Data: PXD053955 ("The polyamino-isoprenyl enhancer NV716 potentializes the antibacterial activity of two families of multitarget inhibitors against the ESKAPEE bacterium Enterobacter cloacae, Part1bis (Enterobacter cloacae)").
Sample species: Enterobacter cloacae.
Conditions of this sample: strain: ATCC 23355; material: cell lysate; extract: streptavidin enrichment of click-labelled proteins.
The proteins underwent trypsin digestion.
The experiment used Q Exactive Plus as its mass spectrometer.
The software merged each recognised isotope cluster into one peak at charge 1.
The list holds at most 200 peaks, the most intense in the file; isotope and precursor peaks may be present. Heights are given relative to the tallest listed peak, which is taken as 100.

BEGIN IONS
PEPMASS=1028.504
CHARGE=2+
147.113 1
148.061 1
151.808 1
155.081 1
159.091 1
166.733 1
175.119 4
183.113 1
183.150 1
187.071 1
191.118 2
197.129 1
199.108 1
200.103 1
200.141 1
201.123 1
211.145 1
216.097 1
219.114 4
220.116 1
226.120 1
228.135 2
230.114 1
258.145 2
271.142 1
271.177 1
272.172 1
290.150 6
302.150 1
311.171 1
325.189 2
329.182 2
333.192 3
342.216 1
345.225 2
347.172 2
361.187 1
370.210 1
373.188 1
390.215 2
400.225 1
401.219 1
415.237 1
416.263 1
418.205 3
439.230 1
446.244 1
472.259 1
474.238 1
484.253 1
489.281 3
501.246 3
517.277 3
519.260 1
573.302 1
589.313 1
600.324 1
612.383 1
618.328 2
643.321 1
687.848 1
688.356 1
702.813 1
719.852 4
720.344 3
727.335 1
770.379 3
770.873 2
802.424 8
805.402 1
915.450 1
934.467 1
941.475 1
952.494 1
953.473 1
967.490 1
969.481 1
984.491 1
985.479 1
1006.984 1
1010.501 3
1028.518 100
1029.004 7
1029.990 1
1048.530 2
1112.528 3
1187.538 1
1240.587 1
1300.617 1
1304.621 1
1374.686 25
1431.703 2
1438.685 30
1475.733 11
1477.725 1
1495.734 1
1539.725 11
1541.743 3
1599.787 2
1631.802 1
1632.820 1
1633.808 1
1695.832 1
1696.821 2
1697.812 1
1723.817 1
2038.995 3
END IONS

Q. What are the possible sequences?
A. AFAAGVTPTQC(cam)FEM(ox)LAAVR
Probability correct: 99%

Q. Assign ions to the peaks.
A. 175.119 y1+, 183.113 internal-VT-H2O, 191.118 a2+, 199.108 internal-TP, 200.103 internal-AAG, 201.123 internal-VT, 219.114 b2+, 220.116 b2+ 13C, 228.135 internal-AGV, 230.114 internal-TQ, 258.145 internal-GVT, 290.150 b3+, 329.182 internal-AGVT, 333.192 a4+, 345.225 y3+, 347.172 internal-FAAG, 361.187 b4+, 390.215 a5+, 416.263 y4+, 418.205 b5+, 489.281 a6+, 517.277 b6+, 600.324 b7-H2O+, 612.383 y6-CH4SO+, 618.328 b7+, 687.848 y12-CH4SO++, 719.852 y12++, 770.379 y13++, 952.494 y8+, 984.491 y18-NH3++, 1048.530 y9-CH4SO+, 1112.528 y9+, 1240.587 y10+, 1374.686 y12-CH4SO+, 1438.685 y12+, 1475.733 y13-CH4SO+, 1539.725 y13+, 1695.832 y15+, 1696.821 y15+ 13C, 1697.812 y15+ 13C2

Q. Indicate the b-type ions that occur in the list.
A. b2, b3, b4, b5, b6 and b7.

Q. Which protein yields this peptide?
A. Tryptophan synthase alpha chain (trpA, A0A7H8UG45), residues 71 to 89.

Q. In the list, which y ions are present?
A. y1, y3, y4, y8, y9, y10, y12, y13 and y15.